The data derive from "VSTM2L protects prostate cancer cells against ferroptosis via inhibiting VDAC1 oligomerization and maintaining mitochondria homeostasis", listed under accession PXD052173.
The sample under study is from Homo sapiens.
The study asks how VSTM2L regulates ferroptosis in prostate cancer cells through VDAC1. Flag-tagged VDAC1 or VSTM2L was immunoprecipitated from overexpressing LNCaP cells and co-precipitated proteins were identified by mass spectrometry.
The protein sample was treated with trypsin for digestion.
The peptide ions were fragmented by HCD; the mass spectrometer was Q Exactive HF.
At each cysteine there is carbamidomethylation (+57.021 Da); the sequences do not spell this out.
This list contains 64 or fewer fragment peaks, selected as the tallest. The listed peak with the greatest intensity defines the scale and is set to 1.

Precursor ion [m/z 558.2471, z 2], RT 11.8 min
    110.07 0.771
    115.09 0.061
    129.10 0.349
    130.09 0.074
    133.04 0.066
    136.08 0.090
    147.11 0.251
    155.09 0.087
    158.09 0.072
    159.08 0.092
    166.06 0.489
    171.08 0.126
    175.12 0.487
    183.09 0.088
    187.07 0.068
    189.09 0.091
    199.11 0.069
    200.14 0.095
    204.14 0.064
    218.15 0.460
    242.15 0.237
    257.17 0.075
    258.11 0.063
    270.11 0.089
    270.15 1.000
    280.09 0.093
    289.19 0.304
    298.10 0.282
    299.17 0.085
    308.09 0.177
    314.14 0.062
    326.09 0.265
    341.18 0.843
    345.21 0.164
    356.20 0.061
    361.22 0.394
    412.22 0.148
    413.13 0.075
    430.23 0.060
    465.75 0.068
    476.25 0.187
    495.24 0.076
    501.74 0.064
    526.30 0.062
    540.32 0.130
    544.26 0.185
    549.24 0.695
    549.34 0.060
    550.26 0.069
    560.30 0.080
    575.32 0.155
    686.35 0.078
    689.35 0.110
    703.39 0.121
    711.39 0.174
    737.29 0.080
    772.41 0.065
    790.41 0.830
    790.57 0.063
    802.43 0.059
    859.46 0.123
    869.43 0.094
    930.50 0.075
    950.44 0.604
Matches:
1. [Formyl]-HCSQVDSVR | 0.90
Mods: formylation on the N-terminus
Monoisotopic mass: 1114.4826 Da
Precursor mass error: -2.6 ppm
Explained intensity: 47%
Bond coverage: 7 of 8
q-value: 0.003
Stretches of unproven order: S7-V8
Ion assignments:
    110.07 0.771 <imm(H)>
    115.09 0.061 <n/a>
    129.10 0.349 <n/a>
    130.09 0.074 <n/a>
    133.04 0.066 <imm(C(cam))>
    136.08 0.090 <n/a>
    147.11 0.251 <n/a>
    155.09 0.087 <n/a>
    158.09 0.072 <y1-NH3>
    159.08 0.092 <n/a>
    166.06 0.489 <b1>
    171.08 0.126 <n/a>
    175.12 0.487 <y1>
    183.09 0.088 <n/a>
    187.07 0.068 <n/a>
    189.09 0.091 <n/a>
    199.11 0.069 <n/a>
    200.14 0.095 <n/a>
    204.14 0.064 <n/a>
    218.15 0.460 <n/a>
    242.15 0.237 <n/a>
    257.17 0.075 <y2-NH3>
    258.11 0.063 <n/a>
    270.11 0.089 <n/a>
    270.15 1.000 <n/a>
    280.09 0.093 <n/a>
    289.19 0.304 <n/a>
    298.10 0.282 <a2>
    299.17 0.085 <n/a>
    308.09 0.177 <b2-H2O>
    314.14 0.062 <n/a>
    326.09 0.265 <b2>
    341.18 0.843 <n/a>
    345.21 0.164 <n/a>
    356.20 0.061 <n/a>
    361.22 0.394 <y3>
    412.22 0.148 <n/a>
    413.13 0.075 <b3>
    430.23 0.060 <n/a>
    465.75 0.068 <n/a>
    476.25 0.187 <y4>
    495.24 0.076 <n/a>
    501.74 0.064 <n/a>
    526.30 0.062 <n/a>
    540.32 0.130 <n/a>
    544.26 0.185 <n/a>
    549.24 0.695 <precursor-H2O++>
    549.34 0.060 <n/a>
    550.26 0.069 <n/a>
    560.30 0.080 <n/a>
    575.32 0.155 <y5>
    686.35 0.078 <y6-NH3>
    689.35 0.110 <n/a>
    703.39 0.121 <y6>
    711.39 0.174 <n/a>
    737.29 0.080 <b6-H2O>
    772.41 0.065 <y7-H2O>
    790.41 0.830 <y7>
    790.57 0.063 <n/a>
    802.43 0.059 <n/a>
    859.46 0.123 <n/a>
    869.43 0.094 <n/a>
    930.50 0.075 <n/a>
    950.44 0.604 <y8>